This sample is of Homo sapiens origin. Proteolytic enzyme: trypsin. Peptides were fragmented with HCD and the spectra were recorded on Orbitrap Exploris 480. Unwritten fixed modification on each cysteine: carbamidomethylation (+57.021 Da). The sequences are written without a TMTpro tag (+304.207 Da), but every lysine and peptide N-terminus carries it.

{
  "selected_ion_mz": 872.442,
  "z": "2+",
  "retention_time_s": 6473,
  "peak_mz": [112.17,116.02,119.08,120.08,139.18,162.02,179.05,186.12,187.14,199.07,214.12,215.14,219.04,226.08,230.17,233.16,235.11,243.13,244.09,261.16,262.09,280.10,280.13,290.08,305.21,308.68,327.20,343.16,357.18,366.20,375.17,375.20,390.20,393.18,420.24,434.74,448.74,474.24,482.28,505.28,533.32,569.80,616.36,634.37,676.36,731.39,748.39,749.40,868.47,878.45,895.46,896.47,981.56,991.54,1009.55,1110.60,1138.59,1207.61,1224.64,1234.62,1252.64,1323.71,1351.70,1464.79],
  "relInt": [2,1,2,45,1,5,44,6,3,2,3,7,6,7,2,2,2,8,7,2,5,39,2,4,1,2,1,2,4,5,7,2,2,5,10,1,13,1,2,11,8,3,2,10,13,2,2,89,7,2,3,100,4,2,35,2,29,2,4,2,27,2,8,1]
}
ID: DLTDFLENVLTC (confidence 99%)
PTMs: only the fixed ones | Elemental formula: C70[13C]7H123N15[15N]2O26S | Monoisotopic mass: 1742.8721 Da | Backbone bonds with an ion: 11 of 11 | From protein: Collagen alpha-3(VI) chain (COL6A3, P12111)
Assigned peaks:
120.08	Imm-F
179.05	y1
186.12	int. NV-CO
187.14	int. LT-CO
214.12	int. NV
215.14	int. LT
226.08	int. EN-H2O
233.16	int. FL-CO
243.13	int. LE
244.09	int. EN
261.16	int. FL
262.09	y2-H2O
280.10	y2
305.21	whole tag
327.20	int. NVL
343.16	int. ENV
357.18	int. LEN
375.17	y3-H2O
390.20	int. FLE
393.18	y3
420.24	b1
474.24	y4-H2O
533.32	b2
616.36	b3-H2O
634.37	b3
731.39	b4-H2O
749.40	b4
868.47	a5
878.45	b5-H2O
896.47	b5
981.56	a6
991.54	b6-H2O
1009.55	b6
1110.60	a7
1138.59	b7
1224.64	a8
1234.62	b8-H2O
1252.64	b8
1323.71	a9
1351.70	b9
1464.79	b10